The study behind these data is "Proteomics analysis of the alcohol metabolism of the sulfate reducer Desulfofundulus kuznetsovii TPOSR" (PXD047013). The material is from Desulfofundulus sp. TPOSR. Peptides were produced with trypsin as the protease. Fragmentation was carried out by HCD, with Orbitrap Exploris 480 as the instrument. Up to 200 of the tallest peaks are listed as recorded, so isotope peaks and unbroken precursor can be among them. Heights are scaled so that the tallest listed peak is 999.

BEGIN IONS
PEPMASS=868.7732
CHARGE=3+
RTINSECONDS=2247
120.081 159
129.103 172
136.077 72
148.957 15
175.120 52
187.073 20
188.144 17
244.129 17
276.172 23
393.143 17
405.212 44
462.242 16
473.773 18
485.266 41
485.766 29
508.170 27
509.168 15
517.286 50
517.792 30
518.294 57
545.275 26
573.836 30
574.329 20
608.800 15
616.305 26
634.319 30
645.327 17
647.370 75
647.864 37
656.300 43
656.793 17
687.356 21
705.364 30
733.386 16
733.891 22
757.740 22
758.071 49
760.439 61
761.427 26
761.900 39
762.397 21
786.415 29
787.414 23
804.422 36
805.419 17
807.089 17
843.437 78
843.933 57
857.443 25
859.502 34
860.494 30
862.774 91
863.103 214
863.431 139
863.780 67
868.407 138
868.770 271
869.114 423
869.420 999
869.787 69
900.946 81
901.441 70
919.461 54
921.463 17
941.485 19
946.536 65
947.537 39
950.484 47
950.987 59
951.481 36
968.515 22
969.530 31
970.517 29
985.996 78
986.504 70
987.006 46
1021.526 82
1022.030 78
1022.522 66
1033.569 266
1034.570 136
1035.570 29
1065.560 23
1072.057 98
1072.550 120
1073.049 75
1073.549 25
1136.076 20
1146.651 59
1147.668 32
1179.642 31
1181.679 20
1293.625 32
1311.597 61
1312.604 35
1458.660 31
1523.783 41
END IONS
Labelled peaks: Imm-F 120.08, Imm-Y 136.08, y1 175.12, b2 187.07, internal TAA 244.13, internal FK 276.17, internal DYGG 393.14, y3 405.21, b4 462.24, y8++ 473.77, y9++ 517.29, y9++ 13C 517.79, y4 518.29, b5-H2O 545.28, y10++ 573.84, b6-H2O 616.31, b6 634.32, y11++ 647.37, b13++ 656.30, b7-H2O 687.36, b7 705.36, y13++ 733.39, y13++ 13C 733.89, y6 760.44, y14++ 761.90, y14++ 13C 762.40, b8-H2O 786.42, b8-H2O 13C 787.41, b8 804.42, b8 13C 805.42, y15++ 843.44, y15++ 13C 843.93, y7 859.50, precursor-H2O+++ 862.77, precursor-NH3+++ 863.10, precursor-NH3+++ 13C 863.43, precursor+++ 868.77, y16++ 900.95, y16++ 13C 901.44, b9 919.46, y17-H2O++ 941.49, y8 946.54, y8 13C 947.54, y17++ 950.48, y17++ 13C 950.99, y17++ 13C2 951.48, y18++ 986.00, y18++ 13C 986.50, y18++ 13C2 987.01, y19++ 1021.53, y19++ 13C 1022.03, y19++ 13C2 1022.52, y9 1033.57, y9 13C 1034.57, y9 13C2 1035.57, y20++ 1072.06, y20++ 13C 1072.55, y20++ 13C2 1073.05, y20++ 13C3 1073.55, y21++ 1136.08, y10 1146.65, b13 1311.60, b13 13C 1312.60, b14 1458.66
Candidate peptides:
- EGFKTAAVDYGGDFISSVNKITER, firm, 99%
Modified residues: none; Chemical formula: C115H178N30O39; Monoisotopic mass: 2603.2867 Da; Error: +4.2 ppm; Backbone bonds with an ion: 19 of 23; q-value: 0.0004; Order not fixed by the main ion series: E1-G2, G12-D13, N19-K20, T22-E23